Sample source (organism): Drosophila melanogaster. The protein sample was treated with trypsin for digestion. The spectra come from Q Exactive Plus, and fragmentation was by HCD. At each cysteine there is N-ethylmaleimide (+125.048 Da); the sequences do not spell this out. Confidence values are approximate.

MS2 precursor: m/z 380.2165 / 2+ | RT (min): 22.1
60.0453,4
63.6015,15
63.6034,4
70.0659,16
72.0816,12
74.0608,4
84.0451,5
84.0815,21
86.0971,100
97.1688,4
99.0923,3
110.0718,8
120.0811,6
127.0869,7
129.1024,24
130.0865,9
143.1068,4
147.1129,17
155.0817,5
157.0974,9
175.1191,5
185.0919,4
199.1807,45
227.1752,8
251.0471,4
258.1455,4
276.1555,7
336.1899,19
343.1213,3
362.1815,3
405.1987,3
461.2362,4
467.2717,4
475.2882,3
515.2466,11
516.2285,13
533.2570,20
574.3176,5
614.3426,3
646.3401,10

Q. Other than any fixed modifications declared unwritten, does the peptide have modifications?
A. No, there is none to report.

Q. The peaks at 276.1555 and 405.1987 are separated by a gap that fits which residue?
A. It works out to 129.0432, which fits glutamate (E) (residue mass 129.0426).

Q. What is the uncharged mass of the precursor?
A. 758.418 Da. Working: subtract the proton mass 1.00728 from the m/z, then multiply by 2.

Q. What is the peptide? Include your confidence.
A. IGAIEEK (highly likely, 95%)

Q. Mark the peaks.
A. 147.1129 is y1, 276.1555 is y2, 405.1987 is y3, 646.3401 is y6, 129.1024 is y1-H2O, 130.0865 is y1-NH3, 258.1455 is y2-H2O, 84.0451 is imm E-H2O, 84.0815 is imm K-NH3, 86.0971 is imm L/I

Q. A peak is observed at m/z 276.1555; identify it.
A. mz=276.1555; ion=y2; description=the last 2 residues (EK), charge 1+

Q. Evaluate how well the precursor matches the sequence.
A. Error +1.4 ppm vs. calculated m/z 380.2160.